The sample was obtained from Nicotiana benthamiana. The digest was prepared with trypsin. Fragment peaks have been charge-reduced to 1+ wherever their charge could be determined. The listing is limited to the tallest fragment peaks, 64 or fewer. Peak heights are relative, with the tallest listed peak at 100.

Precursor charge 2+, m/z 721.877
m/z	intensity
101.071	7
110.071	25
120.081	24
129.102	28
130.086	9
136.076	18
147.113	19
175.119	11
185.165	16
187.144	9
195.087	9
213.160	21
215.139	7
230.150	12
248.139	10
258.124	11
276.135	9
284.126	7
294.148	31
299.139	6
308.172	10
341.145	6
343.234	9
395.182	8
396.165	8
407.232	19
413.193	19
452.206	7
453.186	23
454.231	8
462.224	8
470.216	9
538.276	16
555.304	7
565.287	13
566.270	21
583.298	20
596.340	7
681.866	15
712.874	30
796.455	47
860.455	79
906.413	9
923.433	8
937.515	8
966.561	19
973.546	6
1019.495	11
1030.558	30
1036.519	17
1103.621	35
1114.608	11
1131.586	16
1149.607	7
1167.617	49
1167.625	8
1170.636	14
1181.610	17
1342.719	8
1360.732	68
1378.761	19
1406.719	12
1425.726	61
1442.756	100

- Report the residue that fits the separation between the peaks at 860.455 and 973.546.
  The gap is 113.091, which matches leucine or isoleucine (L/I), residue mass 113.084.

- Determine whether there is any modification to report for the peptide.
  Yes (oxidation on M11).

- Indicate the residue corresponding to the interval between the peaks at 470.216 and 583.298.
  The two peaks differ by 113.082; this matches leucine or isoleucine (L/I), residue mass 113.084.

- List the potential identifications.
  QFHGIPNEILM(+15.99)K
Probability: 99%

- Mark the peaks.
  m/z 101.071: a1
m/z 110.071: imm. H
m/z 120.081: imm. F
m/z 129.102: y1-H2O
m/z 130.086: y1-NH3
m/z 147.113: y1
m/z 195.087: internal HG
m/z 230.150: y2-CH4SO
m/z 248.139: a2
m/z 258.124: b2-H2O
m/z 276.135: b2
m/z 294.148: y2
m/z 308.172: internal HGI
m/z 341.145: internal PNE
m/z 343.234: y3-CH4SO
m/z 395.182: b3-H2O
m/z 396.165: b3-NH3
m/z 407.232: y3
m/z 413.193: b3
m/z 452.206: b4-H2O
m/z 453.186: b4-NH3
m/z 454.231: internal IPNE
m/z 462.224: b8^2
m/z 470.216: b4
m/z 555.304: a5
m/z 565.287: b5-H2O
m/z 566.270: b5-NH3
m/z 583.298: b5
m/z 712.874: prec-H2O^2
m/z 796.455: y7-CH4SO
m/z 860.455: y7
m/z 906.413: b8-NH3
m/z 923.433: b8
m/z 966.561: y9-CH4SO
m/z 973.546: y8
m/z 1019.495: b9-NH3
m/z 1030.558: y9
m/z 1036.519: b9
m/z 1103.621: y10-CH4SO
m/z 1131.586: b10-H2O
m/z 1149.607: b10
m/z 1167.617: y10

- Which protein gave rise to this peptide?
  RNA helicase (LOC104235264, A0A1U7XK12, Nicotiana sylvestris), residues 1164 to 1175; number of other genes with the same peptide: 2.